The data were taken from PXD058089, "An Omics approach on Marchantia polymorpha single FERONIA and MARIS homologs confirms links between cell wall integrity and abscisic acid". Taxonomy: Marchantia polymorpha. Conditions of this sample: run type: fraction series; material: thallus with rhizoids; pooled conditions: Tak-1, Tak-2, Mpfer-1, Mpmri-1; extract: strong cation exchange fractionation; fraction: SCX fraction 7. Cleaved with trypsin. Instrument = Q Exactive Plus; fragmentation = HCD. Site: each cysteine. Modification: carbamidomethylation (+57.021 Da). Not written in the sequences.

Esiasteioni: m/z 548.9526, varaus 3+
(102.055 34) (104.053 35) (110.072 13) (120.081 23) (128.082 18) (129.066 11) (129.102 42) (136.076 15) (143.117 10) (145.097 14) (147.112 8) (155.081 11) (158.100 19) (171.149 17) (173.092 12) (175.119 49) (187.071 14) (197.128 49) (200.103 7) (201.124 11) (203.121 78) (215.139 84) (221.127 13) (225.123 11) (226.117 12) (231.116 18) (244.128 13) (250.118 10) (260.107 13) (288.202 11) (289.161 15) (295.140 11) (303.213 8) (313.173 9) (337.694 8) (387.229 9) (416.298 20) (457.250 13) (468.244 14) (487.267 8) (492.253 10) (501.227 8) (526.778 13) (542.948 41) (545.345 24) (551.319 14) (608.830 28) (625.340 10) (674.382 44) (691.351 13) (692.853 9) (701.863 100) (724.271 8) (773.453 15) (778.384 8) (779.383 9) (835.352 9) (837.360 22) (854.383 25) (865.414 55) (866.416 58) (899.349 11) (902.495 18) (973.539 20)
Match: EIGEDKAEVEELKR
Match confidence: confident
Close rivals: none close
Modified residues: none | Elemental formula: C69H117N19O27 | Mass error: -0.4 ppm | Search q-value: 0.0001 | Precursor neutral mass: 1643.836 Da
Peak assignments:
a1	102.055
y1	175.119
internal-GE	187.071
a2	215.139
b2-H2O	225.123
internal-DK	244.128
y2	303.213
y5++	337.694
y6++	387.229
y3	416.298
y12+++	468.244
y8++	487.267
precursor-H2O+++	542.948
y4	545.345
y9++	551.319
y10++	608.830
y5	674.382
y12-H2O++	692.853
y12++	701.863
y6	773.453
b8-H2O	854.383
y7	902.495
y8	973.539
Likely co-fragmented peptide: MVSSFSPNAR (2+, m/z 548.27): b2 231.116, y4 457.250, y6 691.351, y7 778.384, y8 865.414